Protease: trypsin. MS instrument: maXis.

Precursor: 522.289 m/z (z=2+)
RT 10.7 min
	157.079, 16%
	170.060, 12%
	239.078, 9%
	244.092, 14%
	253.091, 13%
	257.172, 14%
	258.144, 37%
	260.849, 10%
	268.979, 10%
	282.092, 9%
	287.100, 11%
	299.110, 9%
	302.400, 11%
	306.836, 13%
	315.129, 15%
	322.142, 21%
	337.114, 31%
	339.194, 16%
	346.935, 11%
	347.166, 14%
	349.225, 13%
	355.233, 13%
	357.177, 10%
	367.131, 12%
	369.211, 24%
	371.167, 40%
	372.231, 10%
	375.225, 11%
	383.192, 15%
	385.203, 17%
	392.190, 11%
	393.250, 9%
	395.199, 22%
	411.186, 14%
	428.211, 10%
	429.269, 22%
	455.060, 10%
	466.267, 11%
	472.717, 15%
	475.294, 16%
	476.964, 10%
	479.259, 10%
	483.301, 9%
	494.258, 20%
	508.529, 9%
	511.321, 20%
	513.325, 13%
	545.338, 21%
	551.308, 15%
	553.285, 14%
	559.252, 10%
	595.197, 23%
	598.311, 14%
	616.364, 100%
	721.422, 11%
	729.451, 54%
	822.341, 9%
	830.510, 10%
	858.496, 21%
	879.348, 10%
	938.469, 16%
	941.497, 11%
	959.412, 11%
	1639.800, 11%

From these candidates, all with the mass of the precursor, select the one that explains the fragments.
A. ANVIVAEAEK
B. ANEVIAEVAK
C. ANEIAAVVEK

ANEIAAVVEK, choice C.

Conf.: almost certain, 99%
What each peak is:
| m/z | ion |
|---|---|
| 258.144 | y2-H2O |
| 315.129 | b3 |
| 355.233 | int. IAAV |
| 357.177 | int. NEI |
| 375.225 | y3 |
| 411.186 | b4-NH3 |
| 428.211 | b4 |
| 545.338 | y5 |
| 616.364 | y6 |
| 729.451 | y7 |
| 858.496 | y8 |